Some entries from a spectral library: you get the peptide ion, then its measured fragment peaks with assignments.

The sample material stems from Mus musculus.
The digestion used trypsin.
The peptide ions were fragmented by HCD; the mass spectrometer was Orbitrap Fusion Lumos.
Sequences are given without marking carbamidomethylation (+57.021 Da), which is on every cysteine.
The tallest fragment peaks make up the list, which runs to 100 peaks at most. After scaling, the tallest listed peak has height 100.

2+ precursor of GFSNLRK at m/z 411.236
(120.080 34) [immonium F] (127.049 17) (129.101 22) [y(1)-H2O] (130.049 4) (130.085 12) [y(1)-NH3] (133.042 49)
(136.075 5) (141.065 3) (141.102 4) (143.117 3) (144.011 9) (145.042 9)
(147.112 22) [y(1)] (157.108 3) (158.091 21) (159.072 2) (171.112 3) (172.052 4)
(172.107 4) (173.037 15) (175.087 2) (175.118 35) (177.101 36) [a(2)] (178.297 3)
(186.123 3) (187.071 11) (190.063 14) (192.101 2) (195.077 3) (197.130 4)
(198.085 3) (200.048 3) (201.032 15) (202.081 3) (205.095 5) [b(2)] (209.164 5)
(213.087 3) (215.113 14) (218.058 22) (225.121 2) (229.128 5) (231.100 4)
(232.139 41) (237.122 30) (241.082 8) (243.133 2) (248.160 5) (251.140 2)
(258.145 3) (259.092 8) (265.120 2) (267.109 4) (282.159 3) (286.188 3) [y(2)-NH3]
(298.185 6) (302.081 4) (304.645 3) (308.159 3) (309.178 3) (310.177 10)
(316.115 9) (328.196 5) (329.659 3) (330.077 8) (331.076 4) (341.269 3)
(345.223 40) (347.102 11) (369.259 5) (385.222 2) (393.183 2) (402.183 9)
(402.680 3) (416.297 4) [y(3)] (456.254 10) (457.258 17) (458.249 3) (461.258 2)
(471.265 3) (474.267 29) (475.269 42) (489.277 16) (513.316 3) [y(4)-NH3] (521.260 4)
(530.341 7) [y(4)] (567.281 3) (568.294 6) (585.300 6) (586.301 16) (600.344 6) [y(5)-NH3]
(603.307 17) (604.311 41) (617.370 38) [y(5)] (625.306 3) (626.299 2) (642.322 3)
(643.320 11) (644.306 2) (660.329 24) (661.333 100)
Confidence in the match: fairly high, 85%

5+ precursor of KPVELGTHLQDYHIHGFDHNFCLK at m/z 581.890
(120.080 22) [immonium F] (129.101 87) [y(1)-H2O] (130.085 21) [y(1)-NH3] (136.075 41) [immonium Y] (147.112 34) [y(1)] (166.061 12)
(169.133 95) [internal PV-CO] (197.128 44) [internal PV] (201.123 14) [internal VE-CO] (223.154 12) [internal HL-CO] (226.154 17) [b(2)] (229.118 15) [internal VE]
(244.106 17) (244.164 12) (251.150 21) [internal HL] (260.197 22) [y(2)] (301.130 25) [internal YH] (326.172 34) [internal PVE]
(367.697 14) (409.218 17) [internal LGTH] (409.707 24) [y(6)^2] (414.211 11) [internal YHI] (420.226 36) [y(3)] (425.530 19) [y(10)^3]
(431.742 16) [b(8)^2] (457.186 28) [internal HGFD] (494.232 13) (508.914 12) [y(12)^3] (545.779 19) (546.273 13)
(556.473 17) (562.797 14) (563.270 47) [y(13)^3] (567.300 47) [y(4)] (569.264 37) [y(9)^2] (575.283 12)
(578.277 12) [prec-H2O^5] (578.485 17) [prec-NH3^5] (578.688 38) [prec-NH3^5 13C] (578.889 13) [prec-NH3^5 13C2] (579.297 17) (585.785 14)
(596.821 15) (597.323 37) [internal PVELGT] (601.318 18) [b(11)-NH3^2] (609.829 49) [b(11)^2] (628.784 11) [y(10)-H2O^2] (629.292 19)
(637.791 100) [y(10)^2] (638.610 12) (651.332 14) (654.339 12) (681.344 64) [y(5)] (682.337 41)
(682.830 11) (690.336 13) (691.043 19) (691.353 44) [b(12)^2] (694.337 33) [y(11)^2] (695.089 24)
(695.340 56) (695.595 25) (697.019 21) (707.376 14) (708.343 12) (725.417 24) [b(7)]
(727.685 18) [y(17)^3] (745.894 12) (751.386 12) [b(13)-NH3^2] (759.894 17) [b(13)^2] (760.384 18) (761.368 11) [y(18)^3]
(777.401 11) (778.420 12) (780.373 27) [b(20)^3] (784.457 14) (805.450 11) (818.047 20) [y(20)^3]
(818.399 73) [y(6)] (844.405 21) [y(13)^2] (844.896 14) (855.063 22) (861.064 21) [y(21)^3] (861.408 56)
(894.094 19) [y(22)^3] (894.434 48) [y(22)^3 13C] (901.904 17) [y(14)^2] (902.418 22) (919.489 25) (933.434 16) [y(7)]
(957.437 16) [y(15)-NH3^2] (957.922 12) (965.940 18) [y(15)^2] (980.470 16) (1022.477 19) [y(16)^2] (1080.485 13) [y(8)]
(1090.551 17) (1091.534 17) (1137.514 51) [y(9)] (1274.577 33) [y(10)]
Confidence in the match: high, 99%

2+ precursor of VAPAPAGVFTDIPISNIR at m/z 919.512
(120.081 2) [immonium F] (129.102 1) (141.102 22) (143.118 4) [a(2)] (169.097 39) (169.129 2)
(171.113 6) [b(2)] (175.119 5) [y(1)] (222.123 1) (226.119 24) [internal PAG] (228.134 1) [internal AGV] (240.134 7) [internal APA]
(243.145 1) (266.150 4) [internal PAP] (268.166 19) [b(3)] (288.202 2) [y(2)] (297.193 26) (309.194 1)
(311.209 4) [a(4)] (325.188 28) [internal PAGV] (337.188 9) [internal APAP] (339.204 6) [b(4)] (364.151 2) [internal FTD] (366.215 2)
(368.228 3) (388.104 2) (394.210 8) [internal PAPAG] (396.227 4) (402.246 2) [y(3)] (408.235 2)
(412.222 2) [internal PISN] (444.262 5) (445.260 2) (465.281 5) (472.257 8) [y(4)-NH3] (489.280 6) [y(4)]
(493.277 9) [internal PAPAGV] (501.179 1) (507.291 1) [b(6)] (525.300 2) [internal PISNI] (536.317 1) [a(7)] (543.294 1)
(555.292 2) (564.314 3) [b(7)] (572.223 3) (573.299 3) [internal PAGVFT] (602.363 1) [y(5)] (612.355 1)
(640.352 3) (642.332 1) (643.275 2) (663.382 2) [b(8)] (670.332 2) (682.390 6) [y(6)-NH3]
(688.331 10) (699.416 58) [y(6)] (741.404 2) [y(14)-H2O^2] (741.911 5) [y(14)-NH3^2] (750.415 11) [y(14)^2] (750.918 37)
(773.424 2) (774.417 2) (783.420 1) (784.410 1) (785.929 2) [y(15)^2] (786.437 6)
(795.475 2) [y(7)-NH3] (801.414 5) (812.499 44) [y(7)] (825.962 1) (834.458 2) [y(16)^2] (834.960 14)
(856.423 3) (870.479 3) (910.499 2) [prec-H2O^2] (927.524 16) [y(8)] (969.515 2) (970.500 1)
(1011.564 1) (1028.569 29) [y(9)] (1029.576 31) [y(9) 13C] (1157.623 2) [y(10)-H2O] (1158.625 4) [y(10)-NH3] (1175.638 53) [y(10)]
(1176.639 84) (1274.693 8) (1275.707 15) (1331.726 20) [y(12)] (1332.727 42) (1402.769 7) [y(13)]
(1403.761 22) (1456.790 2) (1482.804 4) [y(14)-NH3] (1483.785 2) (1499.826 29) [y(14)] (1500.813 100)
(1501.714 5) (1570.854 3) [y(15)] (1571.850 15) (1668.899 9)
Confidence in the match: high, 99%